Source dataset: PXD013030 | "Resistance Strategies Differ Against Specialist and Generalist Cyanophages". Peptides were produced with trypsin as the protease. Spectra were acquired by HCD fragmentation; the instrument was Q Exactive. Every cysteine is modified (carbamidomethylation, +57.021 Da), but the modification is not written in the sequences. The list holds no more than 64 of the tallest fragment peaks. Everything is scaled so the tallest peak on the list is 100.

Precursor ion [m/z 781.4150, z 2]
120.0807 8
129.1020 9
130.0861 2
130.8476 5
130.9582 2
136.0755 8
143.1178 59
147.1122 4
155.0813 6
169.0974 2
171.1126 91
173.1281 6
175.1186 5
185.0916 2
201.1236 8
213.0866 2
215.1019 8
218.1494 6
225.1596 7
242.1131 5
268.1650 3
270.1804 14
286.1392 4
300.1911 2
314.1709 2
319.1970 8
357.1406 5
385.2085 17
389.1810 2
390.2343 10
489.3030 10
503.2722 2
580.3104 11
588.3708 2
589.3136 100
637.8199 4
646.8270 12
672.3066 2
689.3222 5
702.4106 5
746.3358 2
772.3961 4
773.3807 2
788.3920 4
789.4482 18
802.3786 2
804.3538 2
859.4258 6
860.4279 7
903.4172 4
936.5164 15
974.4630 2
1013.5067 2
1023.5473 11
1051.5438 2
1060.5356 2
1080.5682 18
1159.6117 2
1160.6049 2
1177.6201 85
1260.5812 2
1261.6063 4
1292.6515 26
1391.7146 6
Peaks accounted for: 120.0807 imm. F; 129.1020 y1-H2O; 130.0861 y1-NH3; 143.1178 a2; 147.1122 y1; 155.0813 internal PG; 171.1126 b2; 185.0916 internal DP-CO; 201.1236 y2-NH3; 213.0866 internal DP; 215.1019 internal VD; 218.1494 y2; 242.1131 internal PGS; 270.1804 b3; 314.1709 internal VVD; 319.1970 y3; 357.1406 internal DPGS; 385.2085 b4; 389.1810 internal PGSF; 390.2343 y4; 489.3030 y5; 503.2722 y10-H2O++; 580.3104 y12-H2O++; 588.3708 y6; 589.3136 y12++; 637.8199 y13-H2O++; 646.8270 y13++; 702.4106 y7; 773.3807 b8; 789.4482 y8; 936.5164 y9; 974.4630 b10; 1023.5473 y10; 1080.5682 y11; 1159.6117 y12-H2O; 1160.6049 y12-NH3; 1177.6201 y12; 1292.6515 y13; 1391.7146 y14
Putative peptide: AVVDPGSFSNVVATAK 99%
Monoisotopic mass: 1560.8148 Da
Error: +0.4 ppm
Share of listed intensity explained: 87%
Backbone bonds with an ion: 14 of 15
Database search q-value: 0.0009
Measured neutral mass: 1560.815 Da
Peptide ends: one end was not made by the enzyme
Order not shown by the fragments: A1-V2